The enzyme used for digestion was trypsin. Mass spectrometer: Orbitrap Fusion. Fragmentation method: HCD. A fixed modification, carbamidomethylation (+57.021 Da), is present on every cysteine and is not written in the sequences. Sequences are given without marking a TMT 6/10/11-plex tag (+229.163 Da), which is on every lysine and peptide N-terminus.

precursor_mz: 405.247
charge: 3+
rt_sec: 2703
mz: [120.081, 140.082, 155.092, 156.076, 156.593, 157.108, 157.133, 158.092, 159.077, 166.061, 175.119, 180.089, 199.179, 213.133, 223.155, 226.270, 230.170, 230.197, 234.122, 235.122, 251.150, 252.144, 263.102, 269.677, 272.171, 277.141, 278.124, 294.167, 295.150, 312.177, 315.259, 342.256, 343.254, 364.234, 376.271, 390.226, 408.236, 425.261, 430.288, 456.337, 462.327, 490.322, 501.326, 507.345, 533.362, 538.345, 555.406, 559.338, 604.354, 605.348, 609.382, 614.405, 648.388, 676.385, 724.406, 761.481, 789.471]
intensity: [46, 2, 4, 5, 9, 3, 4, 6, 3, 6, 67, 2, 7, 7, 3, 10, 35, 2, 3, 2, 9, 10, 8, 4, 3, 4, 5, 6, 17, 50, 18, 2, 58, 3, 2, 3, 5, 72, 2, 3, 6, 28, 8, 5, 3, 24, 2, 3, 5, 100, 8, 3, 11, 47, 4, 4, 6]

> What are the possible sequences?
LFN(+0.98)AIIHR
Confidence: 0.99

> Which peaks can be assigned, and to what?
175.119 y1 | 312.177 y2 | 156.593 y2++ | 425.261 y3 | 213.133 y3++ | 538.345 y4 | 269.677 y4++ | 609.382 y5 | 724.406 y6 | 343.254 b1 | 490.322 b2 | 605.348 b3 | 676.385 b4 | 789.471 b5 | 157.108 y1-H2O | 158.092 y1-NH3 | 294.167 y2-H2O | 295.150 y2-NH3 | 408.236 y3-NH3 | 315.259 a1 | 462.327 a2 | 648.388 a4 | 223.155 int. IH-CO | 251.150 int. IH | 263.102 int. FN(+0.98) | 364.234 int. IIH | 120.081 imm F | 230.170 cleaved tag

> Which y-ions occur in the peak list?
y1, y2, y3, y4, y5 and y6.

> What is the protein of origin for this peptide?
Plectin (PLEC, Q15149), residues 329 to 336.

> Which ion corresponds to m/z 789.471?
It is b5 at m/z 789.471: the first 5 residues (LFNAI), charge 1+.